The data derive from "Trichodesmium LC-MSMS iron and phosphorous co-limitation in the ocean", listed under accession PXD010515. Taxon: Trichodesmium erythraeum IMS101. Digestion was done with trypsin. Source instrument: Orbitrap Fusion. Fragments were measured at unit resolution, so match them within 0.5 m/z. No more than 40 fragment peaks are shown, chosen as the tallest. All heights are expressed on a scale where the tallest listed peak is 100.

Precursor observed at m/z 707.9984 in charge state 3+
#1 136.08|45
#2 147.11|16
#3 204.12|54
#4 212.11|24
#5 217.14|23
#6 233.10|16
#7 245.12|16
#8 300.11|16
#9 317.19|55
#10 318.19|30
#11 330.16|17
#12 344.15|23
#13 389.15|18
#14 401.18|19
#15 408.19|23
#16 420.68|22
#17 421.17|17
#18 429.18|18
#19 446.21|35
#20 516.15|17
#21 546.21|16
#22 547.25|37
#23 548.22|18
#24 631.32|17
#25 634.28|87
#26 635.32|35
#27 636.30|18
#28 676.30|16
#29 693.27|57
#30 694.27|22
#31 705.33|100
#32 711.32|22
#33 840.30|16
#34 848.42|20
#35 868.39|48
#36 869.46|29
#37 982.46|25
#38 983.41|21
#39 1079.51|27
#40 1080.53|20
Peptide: FPYTTTM[Oxidation]QGPNYASTEIGK
Confidence: confident
Modified residues: oxidation on M7 | Molecular formula: C94H140N22O32S | Monoisotopic mass: 2120.9725 Da | Error: +0.4 ppm | From protein: Phycocyanin, alpha subunit (Tery_5048, Q10UW8) | Protein positions: 63-81 | Species: Trichodesmium erythraeum | Residues whose order the peaks leave open: F1-P2, M7-G9
Assignments: 136.08 = imm(Y), 147.11 = y1+, 204.12 = y2+, 217.14 = a2+, 245.12 = b2+, 300.11 = y3-NH3+, 317.19 = y3+, 408.19 = b3+, 429.18 = y4-NH3+, 446.21 = y4+, 547.25 = y5+, 634.28 = y6+, 635.32 = y6+ isotope, 693.27 = b6-H2O+, 694.27 = b6-H2O+ isotope, 705.33 = y7+, 711.32 = b6+, 840.30 = b7-H2O+, 868.39 = y8+, 869.46 = y8+ isotope, 982.46 = y9+, 1079.51 = y10+, 1080.53 = y10+ isotope